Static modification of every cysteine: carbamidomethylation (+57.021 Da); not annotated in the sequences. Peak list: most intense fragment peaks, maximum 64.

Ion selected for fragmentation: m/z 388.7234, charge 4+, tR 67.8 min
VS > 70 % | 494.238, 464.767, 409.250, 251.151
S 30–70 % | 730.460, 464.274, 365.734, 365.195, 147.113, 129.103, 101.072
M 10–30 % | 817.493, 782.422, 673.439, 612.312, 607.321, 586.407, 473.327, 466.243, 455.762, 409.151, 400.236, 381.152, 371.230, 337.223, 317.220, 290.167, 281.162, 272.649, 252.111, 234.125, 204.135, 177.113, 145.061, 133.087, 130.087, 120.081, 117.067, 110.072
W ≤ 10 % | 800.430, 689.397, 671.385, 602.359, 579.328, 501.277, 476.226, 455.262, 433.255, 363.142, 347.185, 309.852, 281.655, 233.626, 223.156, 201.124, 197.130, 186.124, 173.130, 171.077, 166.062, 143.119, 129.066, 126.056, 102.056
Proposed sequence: LHNELQSGSLRLGK (99%)
Chemical formula: C66H114N22O21
Intensity explained: 72%
Bonds covered: 12 of 13
From protein: RRP12-like protein (RRP12, Q5JTH9)
Residues: 58-71
Species: Homo sapiens
Observed mass: 1550.864 Da
Stretches of unproven order: L1-H2
Annotation: 101.07 imm Q, 102.06 imm E, 110.07 imm H, 117.07 int(SG-CO), 129.10 y(1)-H2O, 130.09 y(1)-NH3, 145.06 int(SG), 147.11 y(1), 173.13 int(SL-CO), 186.12 y(2)-H2O, 201.12 int(SL), 204.14 y(2), 223.16 a(2), 251.15 b(2), 252.11 int(HN), 317.22 y(3), 337.22 y(6)²⁺, 347.19 b(3)-H2O, 363.14 int(HNE-H2O), 365.20 b(3), 365.73 y(7)²⁺, 381.15 int(HNE), 409.25 y(8)²⁺, 464.27 y(9)-H2O²⁺, 464.77 y(9)-NH3²⁺, 466.24 a(4), 473.33 y(4), 476.23 b(4)-H2O, 494.24 b(4), 579.33 a(5), 586.41 y(5), 607.32 b(5), 673.44 y(6), 730.46 y(7), 817.49 y(8)

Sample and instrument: The sample was sourced from Homo sapiens. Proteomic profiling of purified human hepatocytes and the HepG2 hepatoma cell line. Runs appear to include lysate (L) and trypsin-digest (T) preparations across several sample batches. Sample details: method: Q Exactive, LC-MS/MS. Protein digestion was performed with trypsin. For these spectra the fragmentation method was HCD.